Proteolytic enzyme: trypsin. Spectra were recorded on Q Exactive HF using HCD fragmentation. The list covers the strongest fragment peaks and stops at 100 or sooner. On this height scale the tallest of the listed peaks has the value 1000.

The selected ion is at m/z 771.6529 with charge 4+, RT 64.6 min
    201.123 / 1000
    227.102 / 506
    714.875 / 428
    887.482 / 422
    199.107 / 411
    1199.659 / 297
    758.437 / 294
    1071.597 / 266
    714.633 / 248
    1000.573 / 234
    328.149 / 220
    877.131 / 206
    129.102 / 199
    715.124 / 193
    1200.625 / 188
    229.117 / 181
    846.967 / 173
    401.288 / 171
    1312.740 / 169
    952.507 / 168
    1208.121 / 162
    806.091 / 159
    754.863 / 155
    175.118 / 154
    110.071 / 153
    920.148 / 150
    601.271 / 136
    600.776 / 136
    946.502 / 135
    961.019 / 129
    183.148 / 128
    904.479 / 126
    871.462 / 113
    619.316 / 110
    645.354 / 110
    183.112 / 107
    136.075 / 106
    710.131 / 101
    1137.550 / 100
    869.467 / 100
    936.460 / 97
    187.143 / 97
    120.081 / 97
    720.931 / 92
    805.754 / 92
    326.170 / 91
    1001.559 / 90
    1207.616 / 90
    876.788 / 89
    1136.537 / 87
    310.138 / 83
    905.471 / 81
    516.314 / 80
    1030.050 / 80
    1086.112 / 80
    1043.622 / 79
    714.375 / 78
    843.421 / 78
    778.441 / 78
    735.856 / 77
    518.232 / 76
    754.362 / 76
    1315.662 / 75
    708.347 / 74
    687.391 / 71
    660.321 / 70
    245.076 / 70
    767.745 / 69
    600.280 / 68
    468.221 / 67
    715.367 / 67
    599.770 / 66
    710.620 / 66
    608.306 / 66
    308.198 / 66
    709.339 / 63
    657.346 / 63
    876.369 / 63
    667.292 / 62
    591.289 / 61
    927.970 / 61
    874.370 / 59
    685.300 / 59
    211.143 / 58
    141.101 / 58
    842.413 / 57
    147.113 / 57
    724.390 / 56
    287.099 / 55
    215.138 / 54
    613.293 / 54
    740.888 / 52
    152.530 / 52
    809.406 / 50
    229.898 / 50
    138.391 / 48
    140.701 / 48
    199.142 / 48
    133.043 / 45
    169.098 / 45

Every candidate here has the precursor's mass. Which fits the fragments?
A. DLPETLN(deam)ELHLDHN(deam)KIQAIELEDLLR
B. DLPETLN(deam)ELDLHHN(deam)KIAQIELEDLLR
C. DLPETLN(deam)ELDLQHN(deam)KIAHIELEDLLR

A; DLPETLN(deam)ELHLDHN(deam)KIQAIELEDLLR. The number of matched b and y ions is 24 for A, 22 for B and 16 for C.

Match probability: 90%
Fragment annotation: 110.071: H immonium; 175.118: y1; 183.148: int. LP-CO; 187.143: int. TL-CO; 199.107: int. PE-CO; 201.123: a2; 211.143: int. LP; 215.138: int. TL; 227.102: int. PE; 229.117: b2; 245.076: int. N(deam)E; 310.138: int. PET-H2O; 326.170: b3; 328.149: int. PET; 401.288: y3; 516.314: y4; 591.289: b15+++; 645.354: y5; 685.300: int. PETLN(deam)E; 720.931: y12++; 724.390: y18+++; 758.437: y6; 778.441: y13++; 805.754: y20+++; 806.091: y20+++ isotope; 846.967: y14++; 869.467: y7-H2O; 877.131: y22+++; 887.482: y7; 904.479: y15++; 920.148: y23+++; 952.507: y24+++; 961.019: y16++; 1000.573: y8; 1071.597: y9; 1199.659: y10; 1208.121: y20++; 1312.740: y11